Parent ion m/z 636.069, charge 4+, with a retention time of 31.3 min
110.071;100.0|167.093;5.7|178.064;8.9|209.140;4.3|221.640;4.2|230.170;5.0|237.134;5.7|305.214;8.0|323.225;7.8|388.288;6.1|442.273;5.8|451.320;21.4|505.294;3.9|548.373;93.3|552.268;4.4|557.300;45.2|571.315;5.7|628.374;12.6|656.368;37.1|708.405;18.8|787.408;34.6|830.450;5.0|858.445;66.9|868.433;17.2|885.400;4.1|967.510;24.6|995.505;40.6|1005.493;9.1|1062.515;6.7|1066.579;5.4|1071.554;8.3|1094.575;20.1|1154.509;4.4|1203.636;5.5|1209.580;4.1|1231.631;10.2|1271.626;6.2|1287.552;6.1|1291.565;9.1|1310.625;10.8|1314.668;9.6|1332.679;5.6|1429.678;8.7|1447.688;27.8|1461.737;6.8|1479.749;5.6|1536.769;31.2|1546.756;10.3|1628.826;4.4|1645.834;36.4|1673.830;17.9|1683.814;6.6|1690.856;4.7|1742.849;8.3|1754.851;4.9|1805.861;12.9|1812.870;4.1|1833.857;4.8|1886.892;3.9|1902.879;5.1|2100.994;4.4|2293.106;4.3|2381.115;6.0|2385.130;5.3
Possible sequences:
#1 [TMTpro]-HDVMAHVHTFGHC[Carbamidomethyl]C[Carbamidomethyl]PK[TMTpro], confident, 99%
Elemental formula: C98[13C]14H171N29[15N]4O28S3; Monoisotopic mass: 2540.2485 Da; Bond coverage: 15 of 15; Protein's organism: Rattus norvegicus; Precursor neutral mass: 2540.247 Da; Order not shown by the fragments: none
Fragment ions: imm H at 110.07 | HV-28 internal at 209.14 | b1^2 at 221.64 | HV internal at 237.13 | tag ion at 305.21 | b1 at 442.27 | y1 at 451.32 | y2 at 548.37 | b2 at 557.30 | a3 at 628.37 | b3 at 656.37 | y3 at 708.41 | b4 at 787.41 | a5 at 830.45 | b5 at 858.45 | y4 at 868.43 | a6 at 967.51 | b6 at 995.51 | y5 at 1005.49 | y6 at 1062.52 | a7 at 1066.58 | b7 at 1094.58 | a8 at 1203.64 | y7 at 1209.58 | b8 at 1231.63 | y8 at 1310.63 | b9-18 at 1314.67 | b9 at 1332.68 | y9-18 at 1429.68 | y9 at 1447.69 | b10-18 at 1461.74 | b10 at 1479.75 | b11 at 1536.77 | y10 at 1546.76 | a12 at 1645.83 | b12 at 1673.83 | y11 at 1683.81 | y12 at 1754.85 | a13 at 1805.86 | b13 at 1833.86

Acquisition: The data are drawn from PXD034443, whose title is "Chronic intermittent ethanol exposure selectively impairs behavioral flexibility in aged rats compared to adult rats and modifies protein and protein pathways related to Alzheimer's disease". The sample was prepared from Rattus norvegicus. Experimental condition: material: hippocampus; time: aged (70 weeks old at start); tmt mix: ethanol gavage and water gavage rats; fraction: 8. The digestion used trypsin. Instrument used: Q Exactive HF.